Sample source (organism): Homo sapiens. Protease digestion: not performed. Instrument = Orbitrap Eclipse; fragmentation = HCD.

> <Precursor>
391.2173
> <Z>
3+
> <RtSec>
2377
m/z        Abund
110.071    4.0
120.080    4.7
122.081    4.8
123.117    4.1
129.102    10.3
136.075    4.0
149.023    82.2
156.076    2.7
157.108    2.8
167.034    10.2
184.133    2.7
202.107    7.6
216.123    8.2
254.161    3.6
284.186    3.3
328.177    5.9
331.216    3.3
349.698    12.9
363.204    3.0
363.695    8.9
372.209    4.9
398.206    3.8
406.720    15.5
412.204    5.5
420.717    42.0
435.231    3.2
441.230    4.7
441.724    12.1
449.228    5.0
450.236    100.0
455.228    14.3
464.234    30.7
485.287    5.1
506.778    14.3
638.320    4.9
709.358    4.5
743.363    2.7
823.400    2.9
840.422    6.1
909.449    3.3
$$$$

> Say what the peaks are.
254.161 = b2 | 328.177 = b5^2 | 363.695 = b6^2 | 840.422 = b7 | 420.717 = b7^2 | 464.234 = b8^2 | 638.320 = b5-NH3 | 709.358 = b6-NH3 | 823.400 = b7-NH3 | 412.204 = b7-NH3^2 | 909.449 = b8-H2O | 455.228 = b8-H2O^2

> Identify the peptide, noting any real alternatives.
{"RPRMNANSLL": 0.99}

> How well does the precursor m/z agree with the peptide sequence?
Theory gives m/z 391.2170; the error is then +0.8 ppm.

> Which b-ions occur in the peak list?
b2, b5, b6, b7 and b8.

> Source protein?
Cryptochrome-2 (CRY2, Q49AN0), residues 255 to 264; the same sequence is also encoded elsewhere (other genes: 1).

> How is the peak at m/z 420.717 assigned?
m/z 420.717 is labelled b7^2, which refers to the first 7 residues (RPRMNAN), charge 2+.